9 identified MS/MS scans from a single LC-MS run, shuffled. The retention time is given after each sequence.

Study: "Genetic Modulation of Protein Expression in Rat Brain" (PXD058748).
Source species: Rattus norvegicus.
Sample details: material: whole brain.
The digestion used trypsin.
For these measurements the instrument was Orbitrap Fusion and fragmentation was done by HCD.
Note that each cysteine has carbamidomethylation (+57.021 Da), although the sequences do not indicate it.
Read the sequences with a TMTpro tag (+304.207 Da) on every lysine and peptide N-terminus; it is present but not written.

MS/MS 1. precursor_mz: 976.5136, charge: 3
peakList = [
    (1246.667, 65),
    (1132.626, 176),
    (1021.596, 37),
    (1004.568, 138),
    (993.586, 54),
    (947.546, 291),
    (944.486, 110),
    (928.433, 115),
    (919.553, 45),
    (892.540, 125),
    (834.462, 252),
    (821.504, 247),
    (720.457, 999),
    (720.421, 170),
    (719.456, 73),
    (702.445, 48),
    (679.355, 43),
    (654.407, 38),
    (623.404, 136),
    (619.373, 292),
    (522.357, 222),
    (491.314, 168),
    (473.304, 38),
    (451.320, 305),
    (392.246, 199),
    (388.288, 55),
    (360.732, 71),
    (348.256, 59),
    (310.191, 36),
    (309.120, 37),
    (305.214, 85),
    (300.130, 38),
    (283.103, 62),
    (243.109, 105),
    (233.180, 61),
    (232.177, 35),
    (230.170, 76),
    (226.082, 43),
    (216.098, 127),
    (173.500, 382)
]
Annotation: 451.320 is y(1), 522.357 is y(2), 623.404 is y(3), 720.457 is y(4), 360.732 is y(4)^2+, 821.504 is y(5), 892.540 is y(6), 993.586 is y(7), 392.246 is b(1), 491.314 is b(2), 619.373 is b(3), 720.421 is b(4), 834.462 is b(5), 947.546 is b(6), 1004.568 is b(7), 1132.626 is b(8), 1246.667 is b(9), 702.445 is y(4)-18, 473.304 is b(2)-18, 919.553 is a(6), 216.098 is internal TN, 243.109 is internal QN, 300.130 is internal GQN, 305.214 is whole tag
Top candidate: SVQTNLGQNQGSSSQNTATPTAK
Confidence in the match: very strong
Recorded at 32.6 min

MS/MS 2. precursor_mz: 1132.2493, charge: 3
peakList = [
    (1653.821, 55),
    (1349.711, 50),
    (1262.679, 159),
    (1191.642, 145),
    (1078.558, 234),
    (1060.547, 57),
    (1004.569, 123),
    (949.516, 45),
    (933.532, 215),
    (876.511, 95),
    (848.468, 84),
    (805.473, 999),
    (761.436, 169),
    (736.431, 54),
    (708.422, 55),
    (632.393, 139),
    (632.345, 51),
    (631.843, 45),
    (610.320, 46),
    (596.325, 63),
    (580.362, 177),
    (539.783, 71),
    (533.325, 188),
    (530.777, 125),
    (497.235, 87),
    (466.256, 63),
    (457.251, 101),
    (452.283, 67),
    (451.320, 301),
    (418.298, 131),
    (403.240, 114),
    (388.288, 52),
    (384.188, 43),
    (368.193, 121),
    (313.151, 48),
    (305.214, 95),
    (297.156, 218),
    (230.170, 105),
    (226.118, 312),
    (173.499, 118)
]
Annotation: 451.320 is y(1), 580.362 is y(2), 708.422 is y(3), 805.473 is y(4), 403.240 is y(4)^2+, 876.511 is y(5), 933.532 is y(6), 1004.569 is y(7), 418.298 is b(1), 533.325 is b(2), 632.393 is b(3), 761.436 is b(4), 848.468 is b(5), 949.516 is b(6), 1078.558 is b(7), 1191.642 is b(8), 1262.679 is b(9), 1349.711 is b(10), 1060.547 is b(7)-18, 226.118 is internal PQ, 297.156 is internal PQA, 313.151 is internal SPQ, 368.193 is internal PQAA, 384.188 is internal SPQA, 497.235 is internal PQAAE, 610.320 is internal PQAAEL, 305.214 is whole tag
Top candidate: IDVESTELASSESPQAAELEAGAPQEK
Confidence in the match: very strong
Recorded at 76.6 min

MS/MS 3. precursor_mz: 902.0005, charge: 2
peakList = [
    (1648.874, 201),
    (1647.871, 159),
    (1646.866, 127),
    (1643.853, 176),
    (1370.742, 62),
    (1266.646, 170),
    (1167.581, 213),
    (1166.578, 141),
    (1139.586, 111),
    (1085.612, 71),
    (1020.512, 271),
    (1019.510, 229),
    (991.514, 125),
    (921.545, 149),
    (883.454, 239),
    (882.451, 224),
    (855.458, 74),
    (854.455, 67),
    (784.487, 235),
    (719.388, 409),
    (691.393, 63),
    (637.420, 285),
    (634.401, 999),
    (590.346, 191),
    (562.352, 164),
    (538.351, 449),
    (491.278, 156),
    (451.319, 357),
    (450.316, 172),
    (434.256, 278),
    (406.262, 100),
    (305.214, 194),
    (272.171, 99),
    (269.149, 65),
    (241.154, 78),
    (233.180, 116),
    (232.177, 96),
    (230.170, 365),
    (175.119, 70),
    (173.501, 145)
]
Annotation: 451.319 is y(1), 538.351 is y(2), 637.420 is y(3), 784.487 is y(4), 921.545 is y(5), 434.256 is b(1), 491.278 is b(2), 590.346 is b(3), 719.388 is b(4), 882.451 is b(5), 1019.510 is b(6), 1166.578 is b(7), 406.262 is a(1), 562.352 is a(3), 691.393 is a(4), 854.455 is a(5), 991.514 is a(6), 305.214 is whole tag, 883.454 is b(5) M+1, 1020.512 is b(6) M+1
Top candidate: EGVEYHFVSK
Confidence in the match: very strong
Recorded at 46.8 min

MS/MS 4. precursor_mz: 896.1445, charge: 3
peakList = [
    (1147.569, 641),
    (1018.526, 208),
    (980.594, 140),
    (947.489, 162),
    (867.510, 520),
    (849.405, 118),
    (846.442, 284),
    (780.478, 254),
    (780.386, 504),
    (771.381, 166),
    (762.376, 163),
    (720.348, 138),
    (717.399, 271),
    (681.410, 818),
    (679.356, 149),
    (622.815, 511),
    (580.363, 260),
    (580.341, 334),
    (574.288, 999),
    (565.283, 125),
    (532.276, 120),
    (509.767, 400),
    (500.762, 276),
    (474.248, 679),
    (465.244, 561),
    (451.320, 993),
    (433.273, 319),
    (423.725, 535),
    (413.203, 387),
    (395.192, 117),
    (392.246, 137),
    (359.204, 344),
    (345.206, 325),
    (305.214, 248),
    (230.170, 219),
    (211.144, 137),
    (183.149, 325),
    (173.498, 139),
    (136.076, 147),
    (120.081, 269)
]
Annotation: 451.320 is y(1), 580.363 is y(2), 681.410 is y(3), 780.478 is y(4), 867.510 is y(5), 980.594 is y(6), 433.273 is b(1), 580.341 is b(2), 717.399 is b(3), 359.204 is b(3)^2+, 846.442 is b(4), 423.725 is b(4)^2+, 947.489 is b(5), 474.248 is b(5)^2+, 1018.526 is b(6), 509.767 is b(6)^2+, 1147.569 is b(7), 574.288 is b(7)^2+, 622.815 is b(8)^2+, 679.356 is b(9)^2+, 780.386 is b(11)^2+, 465.244 is b(5)-18^2+, 500.762 is b(6)-18^2+, 565.283 is b(7)-18^2+, 771.381 is b(11)-18^2+, 183.149 is internal PI-28, 211.144 is internal PI, 413.203 is internal PISD, 120.081 is F immonium, 305.214 is whole tag
Top candidate: QFHETAEPISDFLSVTEK
Confidence in the match: very strong
Recorded at 90.9 min

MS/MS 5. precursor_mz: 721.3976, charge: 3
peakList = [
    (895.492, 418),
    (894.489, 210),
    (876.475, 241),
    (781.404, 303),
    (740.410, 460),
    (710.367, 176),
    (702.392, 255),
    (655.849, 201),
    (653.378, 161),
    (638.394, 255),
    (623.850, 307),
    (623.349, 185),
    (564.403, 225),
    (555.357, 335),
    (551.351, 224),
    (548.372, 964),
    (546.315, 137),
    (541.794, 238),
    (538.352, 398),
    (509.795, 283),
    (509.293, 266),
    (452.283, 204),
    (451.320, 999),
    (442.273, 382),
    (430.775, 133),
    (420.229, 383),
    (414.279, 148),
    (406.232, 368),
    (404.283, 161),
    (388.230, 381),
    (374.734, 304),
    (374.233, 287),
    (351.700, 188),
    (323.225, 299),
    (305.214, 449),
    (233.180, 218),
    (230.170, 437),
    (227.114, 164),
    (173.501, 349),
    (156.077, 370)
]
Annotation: 451.320 is y(1), 538.352 is y(2), 653.378 is y(3), 740.410 is y(4), 442.273 is b(1), 555.357 is b(2), 702.392 is b(3), 351.700 is b(3)^2+, 420.229 is b(4)^2+, 638.394 is b(3)-64, 414.279 is a(1), 305.214 is whole tag
Top candidate: HLM(ox)HLELDISDSK
Confidence in the match: very strong
Recorded at 58.5 min

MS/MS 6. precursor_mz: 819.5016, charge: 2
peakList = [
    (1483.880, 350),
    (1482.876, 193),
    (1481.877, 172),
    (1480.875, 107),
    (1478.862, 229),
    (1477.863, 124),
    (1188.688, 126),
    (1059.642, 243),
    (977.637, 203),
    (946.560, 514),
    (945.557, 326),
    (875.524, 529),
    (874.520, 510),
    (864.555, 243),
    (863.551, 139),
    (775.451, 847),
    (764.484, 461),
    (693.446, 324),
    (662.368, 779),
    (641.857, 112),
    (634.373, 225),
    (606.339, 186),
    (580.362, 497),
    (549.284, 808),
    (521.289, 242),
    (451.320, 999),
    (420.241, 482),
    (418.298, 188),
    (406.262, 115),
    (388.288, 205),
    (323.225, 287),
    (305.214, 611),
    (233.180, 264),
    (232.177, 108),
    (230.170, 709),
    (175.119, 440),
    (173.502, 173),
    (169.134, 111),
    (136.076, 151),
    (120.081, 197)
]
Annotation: 451.320 is y(1), 580.362 is y(2), 693.446 is y(3), 764.484 is y(4), 863.551 is y(5), 420.241 is b(1), 549.284 is b(2), 662.368 is b(3), 775.451 is b(4), 874.520 is b(5), 945.557 is b(6), 521.289 is a(2), 634.373 is a(3), 305.214 is whole tag, 875.524 is b(5) M+1
Top candidate: DEILVALEK
Confidence in the match: very strong
Recorded at 90.4 min

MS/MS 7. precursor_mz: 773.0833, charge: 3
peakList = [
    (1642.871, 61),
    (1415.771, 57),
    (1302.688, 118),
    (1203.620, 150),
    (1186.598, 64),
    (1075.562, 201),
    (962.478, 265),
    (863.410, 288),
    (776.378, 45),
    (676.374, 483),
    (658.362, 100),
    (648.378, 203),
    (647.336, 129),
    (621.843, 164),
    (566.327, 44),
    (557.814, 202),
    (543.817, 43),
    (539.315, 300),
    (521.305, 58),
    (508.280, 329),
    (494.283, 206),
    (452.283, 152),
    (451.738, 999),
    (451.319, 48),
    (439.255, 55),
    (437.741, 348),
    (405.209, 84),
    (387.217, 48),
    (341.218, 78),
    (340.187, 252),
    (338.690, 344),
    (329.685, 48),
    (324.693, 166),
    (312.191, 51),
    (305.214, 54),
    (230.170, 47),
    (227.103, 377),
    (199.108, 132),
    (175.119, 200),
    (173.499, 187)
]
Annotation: 175.119 is y(1), 405.209 is y(3), 647.336 is y(5), 776.378 is y(6), 863.410 is y(7), 962.478 is y(8), 1075.562 is y(9), 1203.620 is y(10), 1302.688 is y(11), 1415.771 is y(12), 452.283 is b(1), 539.315 is b(2), 676.374 is b(3), 338.690 is b(3)^2+, 387.217 is b(4)^2+, 451.738 is b(5)^2+, 508.280 is b(6)^2+, 557.814 is b(7)^2+, 621.843 is b(8)^2+, 1186.598 is y(10)-17, 521.305 is b(2)-18, 658.362 is b(3)-18, 329.685 is b(3)-18^2+, 648.378 is a(3), 199.108 is internal PE-28, 227.103 is internal PE, 340.187 is internal PEI, 341.218 is internal IVQ, 439.255 is internal PEIV, 305.214 is whole tag
Top candidate: FSHPEIVQLVSELETER
Confidence in the match: very strong
Recorded at 95.9 min

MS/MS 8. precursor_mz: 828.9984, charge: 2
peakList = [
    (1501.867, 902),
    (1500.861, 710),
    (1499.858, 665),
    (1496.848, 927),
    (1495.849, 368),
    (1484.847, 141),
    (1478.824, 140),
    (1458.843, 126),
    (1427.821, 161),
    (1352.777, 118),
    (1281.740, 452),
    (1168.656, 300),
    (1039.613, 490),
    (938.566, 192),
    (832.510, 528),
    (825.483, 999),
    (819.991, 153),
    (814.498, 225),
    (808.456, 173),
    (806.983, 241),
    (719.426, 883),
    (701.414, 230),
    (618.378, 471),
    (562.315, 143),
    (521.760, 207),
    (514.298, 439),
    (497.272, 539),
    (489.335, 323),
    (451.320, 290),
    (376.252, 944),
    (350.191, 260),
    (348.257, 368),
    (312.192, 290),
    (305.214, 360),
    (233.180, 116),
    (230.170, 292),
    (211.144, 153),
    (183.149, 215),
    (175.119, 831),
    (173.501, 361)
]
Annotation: 175.119 is y(1), 514.298 is y(4), 825.483 is y(7), 938.566 is y(8), 1039.613 is y(9), 1168.656 is y(10), 1281.740 is y(11), 376.252 is b(1), 489.335 is b(2), 618.378 is b(3), 719.426 is b(4), 832.510 is b(5), 497.272 is y(4)-17, 808.456 is y(7)-17, 701.414 is b(4)-18, 814.498 is b(5)-18, 348.257 is a(1), 819.991 is parent-18^2+, 183.149 is internal IP-28, 211.144 is internal IP, 312.192 is internal TIP, 305.214 is whole tag
Top candidate: ALETIPITPIER
Confidence in the match: very strong
Recorded at 81.3 min

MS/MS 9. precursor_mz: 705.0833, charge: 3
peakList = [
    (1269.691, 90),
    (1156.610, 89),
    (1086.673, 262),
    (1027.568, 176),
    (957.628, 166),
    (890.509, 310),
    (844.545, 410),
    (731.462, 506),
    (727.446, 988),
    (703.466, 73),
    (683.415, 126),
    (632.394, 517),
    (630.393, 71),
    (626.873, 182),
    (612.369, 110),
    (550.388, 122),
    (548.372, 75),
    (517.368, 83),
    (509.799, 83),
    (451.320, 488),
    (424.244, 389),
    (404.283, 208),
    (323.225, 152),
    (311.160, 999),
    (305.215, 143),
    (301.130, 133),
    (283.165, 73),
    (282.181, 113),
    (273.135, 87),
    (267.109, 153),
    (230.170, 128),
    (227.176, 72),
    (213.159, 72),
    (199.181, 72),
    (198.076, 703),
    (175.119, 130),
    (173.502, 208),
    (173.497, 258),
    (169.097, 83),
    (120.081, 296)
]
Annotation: 175.119 is y(1), 630.393 is y(6), 727.446 is y(7), 890.509 is y(8), 1027.568 is y(9), 1156.610 is y(10), 1269.691 is y(11), 404.283 is b(1), 517.368 is b(2), 632.394 is b(3), 731.462 is b(4), 844.545 is b(5), 957.628 is b(6), 1086.673 is b(7), 612.369 is b(8)^2+, 703.466 is a(4), 169.097 is internal PA, 199.181 is internal LL-28, 213.159 is internal VL, 227.176 is internal LL, 267.109 is internal EH, 273.135 is internal HY-28, 282.181 is internal PAL, 301.130 is internal HY, 305.215 is whole tag
Top candidate: VLDVLLEHYPALITGR
Confidence in the match: very strong
Recorded at 100.2 min